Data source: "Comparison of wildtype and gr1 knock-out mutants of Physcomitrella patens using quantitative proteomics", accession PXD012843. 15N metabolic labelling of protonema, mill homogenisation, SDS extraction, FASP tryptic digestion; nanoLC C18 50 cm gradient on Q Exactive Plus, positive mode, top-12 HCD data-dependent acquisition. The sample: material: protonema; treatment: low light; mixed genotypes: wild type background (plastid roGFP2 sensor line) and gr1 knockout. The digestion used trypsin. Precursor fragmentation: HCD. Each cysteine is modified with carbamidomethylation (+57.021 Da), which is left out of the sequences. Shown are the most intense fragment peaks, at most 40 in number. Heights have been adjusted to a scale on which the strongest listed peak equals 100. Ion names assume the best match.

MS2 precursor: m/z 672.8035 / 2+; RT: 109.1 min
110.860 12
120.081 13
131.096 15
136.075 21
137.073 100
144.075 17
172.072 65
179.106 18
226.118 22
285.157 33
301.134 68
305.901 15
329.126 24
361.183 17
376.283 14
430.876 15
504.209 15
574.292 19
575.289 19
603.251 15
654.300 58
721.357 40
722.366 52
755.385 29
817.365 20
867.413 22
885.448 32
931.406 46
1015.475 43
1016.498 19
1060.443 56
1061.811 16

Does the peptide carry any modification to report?
The answer is no.

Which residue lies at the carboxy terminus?
Residue: arginine (R).

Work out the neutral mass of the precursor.
1343.592 Da, obtained as 2 × (m/z − 1.00728).

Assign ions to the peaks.
* 654.300 = y5
* 817.365 = y6 +Y
* 931.406 = y7 +N
* 1060.443 = y8 +E
* 172.072 = b2 +NG
* 285.157 = b3 +L
* 144.075 = a2
* 136.075 = Imm-Y

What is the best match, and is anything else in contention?
NGLENYAYNMR
Conf.: very high

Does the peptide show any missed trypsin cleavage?
The peptide contains none.

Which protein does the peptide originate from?
Uncharacterized protein (LOC112289646, A9SLL3), residues 546 to 556 (other genes whose proteins hold it: 4).

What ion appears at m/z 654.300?
That's y5 at m/z 654.300, in other words the last 5 residues (AYNMR), charge 1+.